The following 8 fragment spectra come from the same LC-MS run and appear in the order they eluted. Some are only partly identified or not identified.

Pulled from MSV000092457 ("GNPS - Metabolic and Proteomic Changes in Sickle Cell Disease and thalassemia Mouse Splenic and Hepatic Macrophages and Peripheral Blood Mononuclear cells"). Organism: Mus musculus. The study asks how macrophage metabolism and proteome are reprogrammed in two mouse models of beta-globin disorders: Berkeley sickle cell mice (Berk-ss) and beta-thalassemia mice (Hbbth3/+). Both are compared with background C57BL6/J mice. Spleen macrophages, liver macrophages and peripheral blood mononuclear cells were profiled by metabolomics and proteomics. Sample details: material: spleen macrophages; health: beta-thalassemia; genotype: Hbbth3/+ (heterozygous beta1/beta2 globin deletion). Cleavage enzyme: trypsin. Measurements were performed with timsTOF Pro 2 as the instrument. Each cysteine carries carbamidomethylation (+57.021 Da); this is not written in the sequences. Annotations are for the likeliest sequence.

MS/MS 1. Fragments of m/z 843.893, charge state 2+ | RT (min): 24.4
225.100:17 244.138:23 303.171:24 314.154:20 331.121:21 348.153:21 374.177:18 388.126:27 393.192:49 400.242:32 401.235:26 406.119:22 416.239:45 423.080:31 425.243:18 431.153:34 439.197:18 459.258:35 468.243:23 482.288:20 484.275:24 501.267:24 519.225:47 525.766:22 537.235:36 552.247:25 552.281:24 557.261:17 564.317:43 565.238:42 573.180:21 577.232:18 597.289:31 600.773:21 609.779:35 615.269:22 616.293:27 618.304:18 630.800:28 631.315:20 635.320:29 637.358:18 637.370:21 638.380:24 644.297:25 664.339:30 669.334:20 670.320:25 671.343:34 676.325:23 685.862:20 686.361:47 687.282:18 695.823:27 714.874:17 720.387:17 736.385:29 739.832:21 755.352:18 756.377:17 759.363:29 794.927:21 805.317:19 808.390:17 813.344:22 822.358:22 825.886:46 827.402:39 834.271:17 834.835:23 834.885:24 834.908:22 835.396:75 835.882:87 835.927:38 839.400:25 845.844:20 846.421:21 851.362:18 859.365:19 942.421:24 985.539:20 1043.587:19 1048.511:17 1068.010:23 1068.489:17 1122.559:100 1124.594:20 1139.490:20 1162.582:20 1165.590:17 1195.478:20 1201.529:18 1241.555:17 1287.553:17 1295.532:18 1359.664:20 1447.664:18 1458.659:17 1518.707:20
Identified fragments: {"1122.559": "y(9)", "331.121": "b(3)", "565.238": "b(5)", "459.258": "y(4)-NH3", "670.320": "y(11)-NH3 2+", "1295.532": "b(11)-NH3", "834.885": "precursor-H2O 2+", "835.396": "precursor-NH3 2+"}
Possible peptides: {"ESNPHPEWSFTTVR": "tentative, 40%", "LGLDSEEDYYTPQR at M+1": "speculative, 10%"}
The fragments do not clearly separate these candidates.
Observed mass: 1685.771 Da

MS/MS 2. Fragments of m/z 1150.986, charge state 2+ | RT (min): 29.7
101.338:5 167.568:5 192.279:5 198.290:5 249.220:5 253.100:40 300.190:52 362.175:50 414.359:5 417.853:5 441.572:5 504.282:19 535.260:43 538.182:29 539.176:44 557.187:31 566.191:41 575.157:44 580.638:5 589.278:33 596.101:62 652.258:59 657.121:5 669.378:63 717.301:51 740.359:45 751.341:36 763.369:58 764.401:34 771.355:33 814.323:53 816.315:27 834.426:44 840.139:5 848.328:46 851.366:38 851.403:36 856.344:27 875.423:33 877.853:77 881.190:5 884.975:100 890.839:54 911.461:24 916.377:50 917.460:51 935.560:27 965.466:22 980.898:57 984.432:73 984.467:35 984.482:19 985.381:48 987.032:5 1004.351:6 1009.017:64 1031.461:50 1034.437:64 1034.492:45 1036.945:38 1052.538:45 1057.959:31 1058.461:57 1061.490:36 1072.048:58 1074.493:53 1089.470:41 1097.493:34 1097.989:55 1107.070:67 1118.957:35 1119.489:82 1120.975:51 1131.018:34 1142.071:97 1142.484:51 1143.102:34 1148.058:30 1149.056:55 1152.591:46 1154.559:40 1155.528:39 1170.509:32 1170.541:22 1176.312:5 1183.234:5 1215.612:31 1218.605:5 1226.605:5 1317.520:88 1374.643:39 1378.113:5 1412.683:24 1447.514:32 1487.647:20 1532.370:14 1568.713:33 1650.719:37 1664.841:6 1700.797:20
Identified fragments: {"984.467": "y(8)", "1170.541": "y(10)", "1487.647": "y(13)", "1650.719": "y(14)", "984.432": "y(17) 2+", "1057.959": "y(18) 2+", "538.182": "b(4)", "814.323": "b(6)", "1317.520": "b(11)", "1142.484": "precursor-NH3 2+", "1058.461": "y(18) 2+ isotope"}
Possible peptides: {"WM[Oxidation]GM[Oxidation]IYTDTGEPTYAEEFK": "good, 90%"}
Elemental formula: C103H145N21O35S2 | Share of listed intensity explained: 14% | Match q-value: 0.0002 | Observed mass: 2299.957 Da

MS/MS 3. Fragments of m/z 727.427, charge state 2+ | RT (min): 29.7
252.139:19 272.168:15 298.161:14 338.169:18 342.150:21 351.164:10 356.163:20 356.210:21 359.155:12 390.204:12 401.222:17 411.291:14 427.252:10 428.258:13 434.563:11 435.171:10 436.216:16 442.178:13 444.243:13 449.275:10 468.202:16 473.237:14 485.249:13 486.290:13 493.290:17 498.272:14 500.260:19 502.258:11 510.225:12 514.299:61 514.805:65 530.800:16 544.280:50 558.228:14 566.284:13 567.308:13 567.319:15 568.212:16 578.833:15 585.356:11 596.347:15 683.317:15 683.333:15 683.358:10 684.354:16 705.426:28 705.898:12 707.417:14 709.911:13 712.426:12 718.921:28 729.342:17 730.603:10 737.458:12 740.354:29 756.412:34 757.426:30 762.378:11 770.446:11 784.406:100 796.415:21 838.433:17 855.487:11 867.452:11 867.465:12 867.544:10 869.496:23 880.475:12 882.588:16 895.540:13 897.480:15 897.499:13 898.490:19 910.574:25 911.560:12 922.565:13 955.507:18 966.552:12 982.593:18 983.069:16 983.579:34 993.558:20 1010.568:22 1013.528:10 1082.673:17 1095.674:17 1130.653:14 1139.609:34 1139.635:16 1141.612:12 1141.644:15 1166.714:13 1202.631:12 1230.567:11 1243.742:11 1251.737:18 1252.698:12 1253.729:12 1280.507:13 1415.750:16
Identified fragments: {"390.204": "y(3)", "544.280": "y(5)", "401.222": "y(7) 2+", "514.299": "y(9) 2+", "578.833": "y(10) 2+", "427.252": "b(4)", "910.574": "b(8)", "683.358": "y(6)-NH3", "784.406": "y(7)-NH3", "897.499": "y(8)-NH3", "1010.568": "y(9)-NH3", "1139.609": "y(10)-NH3", "1251.737": "y(11)-H2O", "1252.698": "y(11)-NH3", "718.921": "precursor-NH3 2+", "514.805": "y(9) 2+ isotope"}
Possible peptides: {"ALLELLTRPGNTR": "good, 90%"}
Elemental formula: C63H112N20O19 | Share of listed intensity explained: 28% | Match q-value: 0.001 | Observed mass: 1452.839 Da

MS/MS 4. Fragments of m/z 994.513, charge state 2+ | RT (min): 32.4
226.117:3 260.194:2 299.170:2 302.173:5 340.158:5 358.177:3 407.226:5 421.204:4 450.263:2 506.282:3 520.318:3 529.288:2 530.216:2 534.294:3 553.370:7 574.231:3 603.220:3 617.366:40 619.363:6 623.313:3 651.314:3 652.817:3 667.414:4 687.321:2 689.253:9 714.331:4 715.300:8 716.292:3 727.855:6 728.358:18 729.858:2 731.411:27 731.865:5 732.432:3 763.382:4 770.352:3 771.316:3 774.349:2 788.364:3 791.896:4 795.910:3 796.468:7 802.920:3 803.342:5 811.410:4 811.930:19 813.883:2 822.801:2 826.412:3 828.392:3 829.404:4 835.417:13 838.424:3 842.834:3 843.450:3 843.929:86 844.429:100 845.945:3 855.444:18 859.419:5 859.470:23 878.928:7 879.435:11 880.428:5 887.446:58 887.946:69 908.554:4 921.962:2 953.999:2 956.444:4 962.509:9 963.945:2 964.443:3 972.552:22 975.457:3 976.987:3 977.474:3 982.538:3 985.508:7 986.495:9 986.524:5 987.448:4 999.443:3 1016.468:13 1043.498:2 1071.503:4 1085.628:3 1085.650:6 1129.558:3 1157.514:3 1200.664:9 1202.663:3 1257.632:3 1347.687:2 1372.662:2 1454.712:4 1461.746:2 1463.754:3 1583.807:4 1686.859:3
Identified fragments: {"260.194": "y(2)", "407.226": "y(3)", "520.318": "y(4)", "617.366": "y(5)", "731.411": "y(6)", "859.470": "y(7)", "972.552": "y(8)", "1085.628": "y(9)", "1200.664": "y(10)", "1347.687": "y(11)", "1461.746": "y(12)", "1686.859": "y(14)", "843.929": "y(14) 2+", "887.446": "y(15) 2+", "302.173": "b(3)", "788.364": "b(7)", "1016.468": "b(9)", "1129.558": "b(10)", "1257.632": "b(11)", "553.370": "y(5)-CH4SO", "667.414": "y(6)-CH4SO", "908.554": "y(8)-CH4SO", "811.930": "y(14)-CH4SO 2+", "835.417": "y(14)-NH3 2+", "855.444": "y(15)-CH4SO 2+", "878.928": "y(15)-NH3 2+", "623.313": "b(6)-H2O", "770.352": "b(7)-H2O", "999.443": "b(9)-NH3", "962.509": "precursor-CH4SO 2+", "985.508": "precursor-H2O 2+", "226.117": "internal PQ", "340.158": "internal PQN", "358.177": "internal PLM[Oxidation]", "844.429": "y(14) 2+ isotope", "879.435": "y(15)-NH3 2+ isotope", "887.946": "y(15) 2+ isotope"}
Possible peptides: {"TISPQNM[Oxidation]DILQNPLM[Oxidation]IK": "firm, 99%"}
Elemental formula: C85H146N22O28S2 | Share of listed intensity explained: 71% | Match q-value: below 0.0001 | Observed mass: 1987.011 Da

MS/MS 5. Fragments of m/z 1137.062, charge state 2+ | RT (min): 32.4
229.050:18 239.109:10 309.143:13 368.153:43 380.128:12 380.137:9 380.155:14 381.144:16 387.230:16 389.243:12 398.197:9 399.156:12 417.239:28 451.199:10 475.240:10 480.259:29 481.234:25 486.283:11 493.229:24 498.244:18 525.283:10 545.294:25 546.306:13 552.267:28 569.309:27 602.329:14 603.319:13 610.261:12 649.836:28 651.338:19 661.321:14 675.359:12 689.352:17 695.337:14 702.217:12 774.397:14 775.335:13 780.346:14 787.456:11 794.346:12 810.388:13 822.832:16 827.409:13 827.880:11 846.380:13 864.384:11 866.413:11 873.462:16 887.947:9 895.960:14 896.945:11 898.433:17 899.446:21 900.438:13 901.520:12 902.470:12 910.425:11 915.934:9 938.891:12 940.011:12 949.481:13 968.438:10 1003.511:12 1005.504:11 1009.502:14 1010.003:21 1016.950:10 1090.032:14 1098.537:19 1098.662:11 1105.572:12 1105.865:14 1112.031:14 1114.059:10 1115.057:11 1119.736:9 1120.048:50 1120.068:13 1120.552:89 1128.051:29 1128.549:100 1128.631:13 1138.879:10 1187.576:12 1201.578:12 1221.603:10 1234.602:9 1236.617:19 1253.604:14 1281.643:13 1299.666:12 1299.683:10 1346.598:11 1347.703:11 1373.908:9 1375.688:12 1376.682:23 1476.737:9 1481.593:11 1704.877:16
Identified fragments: {"545.294": "y(4)", "602.329": "y(5)", "873.462": "y(8)", "1375.688": "y(12)", "1476.737": "y(13)", "569.309": "b(5)", "898.433": "b(9)", "239.109": "b(2)-H2O", "368.153": "b(3)-NH3", "480.259": "b(4)-H2O", "481.234": "b(4)-NH3", "552.267": "b(5)-NH3", "1253.604": "b(12)-H2O", "1128.051": "precursor-H2O 2+", "1128.549": "precursor-NH3 2+"}
Possible peptides: {"QQQLAGNGTPFEESLAGLQER": "good, 90%"}
Elemental formula: C96H153N29O35 | Share of listed intensity explained: 24% | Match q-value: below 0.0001 | Observed mass: 2272.109 Da

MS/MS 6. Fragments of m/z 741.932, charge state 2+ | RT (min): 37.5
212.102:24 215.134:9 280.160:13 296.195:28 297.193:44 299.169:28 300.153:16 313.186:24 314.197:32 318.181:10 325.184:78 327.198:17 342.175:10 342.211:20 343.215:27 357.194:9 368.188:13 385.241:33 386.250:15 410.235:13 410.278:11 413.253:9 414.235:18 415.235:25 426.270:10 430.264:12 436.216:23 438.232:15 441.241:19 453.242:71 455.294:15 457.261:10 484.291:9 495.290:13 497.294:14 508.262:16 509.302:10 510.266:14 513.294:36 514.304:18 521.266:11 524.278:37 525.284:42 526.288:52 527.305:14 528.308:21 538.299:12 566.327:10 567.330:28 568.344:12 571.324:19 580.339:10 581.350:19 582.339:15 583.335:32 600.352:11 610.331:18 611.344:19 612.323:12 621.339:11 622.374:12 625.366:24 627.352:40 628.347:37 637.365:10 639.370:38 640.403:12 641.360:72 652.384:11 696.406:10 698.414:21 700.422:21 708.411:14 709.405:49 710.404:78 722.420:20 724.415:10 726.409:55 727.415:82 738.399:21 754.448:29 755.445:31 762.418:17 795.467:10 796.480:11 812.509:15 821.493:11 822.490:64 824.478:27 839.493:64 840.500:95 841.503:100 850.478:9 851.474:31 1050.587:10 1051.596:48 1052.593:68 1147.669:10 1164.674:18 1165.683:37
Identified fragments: {"1165.683": "y(12)", "318.181": "b(3)", "415.235": "b(4)", "840.500": "b(8)", "297.193": "y(3)-H2O", "625.366": "y(7)-H2O", "313.186": "y(7)-H2O 2+", "696.406": "y(8)-H2O", "822.490": "b(8)-H2O", "1051.596": "b(11)-H2O", "812.509": "a(8)", "841.503": "b(8) isotope"}
Possible peptides: {"FIGPILQASAAVAPK": "tentative, 60%"}
Observed mass: 1481.849 Da

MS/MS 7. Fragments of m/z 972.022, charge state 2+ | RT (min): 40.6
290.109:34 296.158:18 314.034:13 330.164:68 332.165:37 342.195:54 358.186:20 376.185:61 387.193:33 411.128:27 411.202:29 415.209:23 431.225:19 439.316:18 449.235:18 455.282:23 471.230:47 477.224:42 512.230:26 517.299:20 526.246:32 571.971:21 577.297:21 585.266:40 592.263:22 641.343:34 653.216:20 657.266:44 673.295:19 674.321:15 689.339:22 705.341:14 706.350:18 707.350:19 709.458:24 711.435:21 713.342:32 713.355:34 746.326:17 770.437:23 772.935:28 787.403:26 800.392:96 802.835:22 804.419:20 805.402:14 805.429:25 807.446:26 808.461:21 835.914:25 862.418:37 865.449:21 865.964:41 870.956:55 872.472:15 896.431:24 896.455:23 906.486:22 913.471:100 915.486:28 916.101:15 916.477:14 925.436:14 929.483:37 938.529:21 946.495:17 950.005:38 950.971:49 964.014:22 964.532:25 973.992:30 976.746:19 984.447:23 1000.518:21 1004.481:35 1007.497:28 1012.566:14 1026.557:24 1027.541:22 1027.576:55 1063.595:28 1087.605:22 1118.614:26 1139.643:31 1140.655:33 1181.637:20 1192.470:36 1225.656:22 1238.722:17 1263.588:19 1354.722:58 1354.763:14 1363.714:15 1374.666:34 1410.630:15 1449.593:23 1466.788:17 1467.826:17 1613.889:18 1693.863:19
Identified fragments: {"585.266": "y(5)", "713.355": "y(6)", "800.392": "y(7)", "913.471": "y(8)", "1026.557": "y(9)", "1139.643": "y(10)", "1238.722": "y(11)", "1613.889": "y(14)", "807.446": "y(14) 2+", "330.164": "b(3)", "705.341": "b(6)", "804.419": "b(7)", "896.455": "y(8)-NH3", "1012.566": "b(9)-H2O", "1140.655": "y(10) isotope"}
Possible peptides: {"TLDFIDVLLLSKDEHGK": "firm, 98%"}
Elemental formula: C88H143N21O28 | Share of listed intensity explained: 20% | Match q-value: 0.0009 | Observed mass: 1942.029 Da

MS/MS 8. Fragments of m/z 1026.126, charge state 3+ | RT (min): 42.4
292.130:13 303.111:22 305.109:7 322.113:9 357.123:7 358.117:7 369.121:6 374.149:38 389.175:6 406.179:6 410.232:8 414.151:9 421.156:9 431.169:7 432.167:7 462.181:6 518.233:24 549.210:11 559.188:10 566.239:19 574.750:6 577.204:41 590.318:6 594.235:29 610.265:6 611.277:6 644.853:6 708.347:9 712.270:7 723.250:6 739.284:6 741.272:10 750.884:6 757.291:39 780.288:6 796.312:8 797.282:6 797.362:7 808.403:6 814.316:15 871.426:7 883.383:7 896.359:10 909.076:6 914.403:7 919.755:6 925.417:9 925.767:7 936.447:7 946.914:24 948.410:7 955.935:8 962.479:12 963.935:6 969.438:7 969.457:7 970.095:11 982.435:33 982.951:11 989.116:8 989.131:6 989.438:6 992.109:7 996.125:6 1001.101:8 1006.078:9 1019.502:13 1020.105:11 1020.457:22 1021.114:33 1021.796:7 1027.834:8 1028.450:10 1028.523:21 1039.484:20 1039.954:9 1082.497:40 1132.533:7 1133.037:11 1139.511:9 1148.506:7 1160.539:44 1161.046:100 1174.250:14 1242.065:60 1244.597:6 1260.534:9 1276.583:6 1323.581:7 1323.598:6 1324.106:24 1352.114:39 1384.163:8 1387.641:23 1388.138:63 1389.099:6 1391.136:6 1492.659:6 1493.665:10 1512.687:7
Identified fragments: {"883.383": "y(7)", "1020.457": "y(8)", "1148.506": "y(9)", "574.750": "y(9) 2+", "610.265": "y(10) 2+", "1492.659": "y(12)", "946.914": "y(15) 2+", "982.435": "y(16) 2+", "1082.497": "y(18) 2+", "1160.539": "y(20) 2+", "1242.065": "y(21) 2+", "1323.598": "y(22) 2+", "1352.114": "y(23) 2+", "1387.641": "y(24) 2+", "925.417": "y(24) 3+", "303.111": "b(3)", "374.149": "b(4)", "431.169": "b(5)", "594.235": "b(6)", "757.291": "b(7)", "814.316": "b(8)", "566.239": "y(9)-NH3 2+", "357.123": "b(4)-NH3", "414.151": "b(5)-NH3", "577.204": "b(6)-NH3", "739.284": "b(7)-H2O", "796.312": "b(8)-H2O", "797.282": "b(8)-NH3", "896.359": "b(9)-NH3", "1020.105": "precursor-H2O 3+", "292.130": "internal AGY", "1161.046": "y(20) 2+ isotope", "1388.138": "y(24) 2+ isotope", "1493.665": "y(12) isotope"}
Possible peptides: {"NGMAGYYGVSLADWVCLAQHESNYNTR": "firm, 99%"}
Elemental formula: C133H194N38O43S2 | Share of listed intensity explained: 57% | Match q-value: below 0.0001 | Observed mass: 3075.356 Da